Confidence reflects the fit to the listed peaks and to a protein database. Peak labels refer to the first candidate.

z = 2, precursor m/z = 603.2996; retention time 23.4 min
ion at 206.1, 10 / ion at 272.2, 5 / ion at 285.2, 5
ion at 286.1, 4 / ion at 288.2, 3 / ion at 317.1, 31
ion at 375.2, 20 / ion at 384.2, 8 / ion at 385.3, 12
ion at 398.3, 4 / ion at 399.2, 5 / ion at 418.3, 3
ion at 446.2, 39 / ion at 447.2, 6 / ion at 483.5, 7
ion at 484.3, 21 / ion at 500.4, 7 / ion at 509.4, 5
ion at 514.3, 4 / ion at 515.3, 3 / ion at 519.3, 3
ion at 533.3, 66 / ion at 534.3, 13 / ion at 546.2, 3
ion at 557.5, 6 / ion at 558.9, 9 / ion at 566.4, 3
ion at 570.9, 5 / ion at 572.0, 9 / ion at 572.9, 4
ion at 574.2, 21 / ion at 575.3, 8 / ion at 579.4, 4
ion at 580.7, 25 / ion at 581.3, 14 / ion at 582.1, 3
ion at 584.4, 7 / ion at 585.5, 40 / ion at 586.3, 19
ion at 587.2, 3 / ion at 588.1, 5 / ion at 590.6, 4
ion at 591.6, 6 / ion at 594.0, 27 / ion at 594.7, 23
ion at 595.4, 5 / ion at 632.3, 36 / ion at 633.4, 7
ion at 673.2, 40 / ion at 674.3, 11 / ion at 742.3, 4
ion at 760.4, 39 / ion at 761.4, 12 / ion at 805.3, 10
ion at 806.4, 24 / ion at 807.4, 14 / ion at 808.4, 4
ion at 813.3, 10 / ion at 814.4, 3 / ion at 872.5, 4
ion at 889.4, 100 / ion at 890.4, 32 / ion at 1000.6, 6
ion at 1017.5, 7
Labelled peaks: 288.2 -> y2 | 375.2 -> y3 | 533.3 -> y5 | 632.3 -> y6 | 760.4 -> y7 | 889.4 -> y8 | 1017.5 -> y9 | 317.1 -> b2 | 574.2 -> b4 | 673.2 -> b5 | 872.5 -> y8-NH3 | 1000.6 -> y9-NH3 | 813.3 -> b7-H2O | 546.2 -> a4 | 446.2 -> b3 or y4 | 534.3 -> y5 M+1 | 575.3 -> b4 M+1 | 633.4 -> y6 M+1 | 674.3 -> b5 M+1 | 761.4 -> y7 M+1 | 890.4 -> y8 M+1
Peptide call: (+57.02)-MQEQVSASLR (confidence 90%)
Formula: C48H84N16O18S | Bond coverage: 7 of 9 | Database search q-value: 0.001 | Species: Mycobacterium tuberculosis | Residues the ladder does not order: S6-A7, L9-R10

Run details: Taxonomy: Mycobacterium tuberculosis variant bovis BCG. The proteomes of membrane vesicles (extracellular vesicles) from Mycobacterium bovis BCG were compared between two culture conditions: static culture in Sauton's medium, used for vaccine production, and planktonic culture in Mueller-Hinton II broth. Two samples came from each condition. The sample: strain: BCG; material: membrane vesicles; extract: SDS-PAGE in-gel tryptic digest. Peptides were generated by digestion with trypsin. MS used: LTQ Orbitrap Velos Pro. MS2 resolution: low (0.5 m/z tolerance).